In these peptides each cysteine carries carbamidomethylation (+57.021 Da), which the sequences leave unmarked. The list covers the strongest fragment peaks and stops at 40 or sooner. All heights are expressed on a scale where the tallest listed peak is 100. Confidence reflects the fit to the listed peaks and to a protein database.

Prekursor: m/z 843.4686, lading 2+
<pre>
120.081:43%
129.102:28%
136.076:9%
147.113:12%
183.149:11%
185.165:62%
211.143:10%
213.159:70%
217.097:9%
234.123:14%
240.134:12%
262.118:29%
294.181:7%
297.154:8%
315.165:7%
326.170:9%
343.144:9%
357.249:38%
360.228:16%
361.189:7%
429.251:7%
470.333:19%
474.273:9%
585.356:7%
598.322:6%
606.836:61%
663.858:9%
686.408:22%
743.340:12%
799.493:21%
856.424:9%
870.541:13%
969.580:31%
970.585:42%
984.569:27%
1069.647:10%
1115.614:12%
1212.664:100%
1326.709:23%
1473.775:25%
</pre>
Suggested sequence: IVFNPMNAITDLPLK, probability 99%
Monoisotopic mass: 1684.9222 Da | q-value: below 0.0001 | Observed mass: 1684.923 Da
Peak annotations: 147.113 y1, 357.249 y3, 470.333 y4, 585.356 y5, 686.408 y6, 799.493 y7, 984.569 y9, 1115.614 y10, 1212.664 y11, 606.836 y11²⁺, 1326.709 y12, 663.858 y12²⁺, 1473.775 y13, 213.159 b2, 360.228 b3, 474.273 b4, 129.102 y1-H2O, 598.322 y11-NH3²⁺, 185.165 a2, 183.149 internal LP-CO, 211.143 internal LP, 234.123 internal FN-CO, 262.118 internal FN, 326.170 internal DLP, 343.144 internal NPM, 361.189 internal VFN, 120.081 Imm-F

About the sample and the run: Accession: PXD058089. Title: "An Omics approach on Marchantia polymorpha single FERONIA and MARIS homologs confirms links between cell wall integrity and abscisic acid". Sample species: Marchantia polymorpha. Digestion: trypsin. Instrument used: Q Exactive Plus. Fragmentation used: HCD.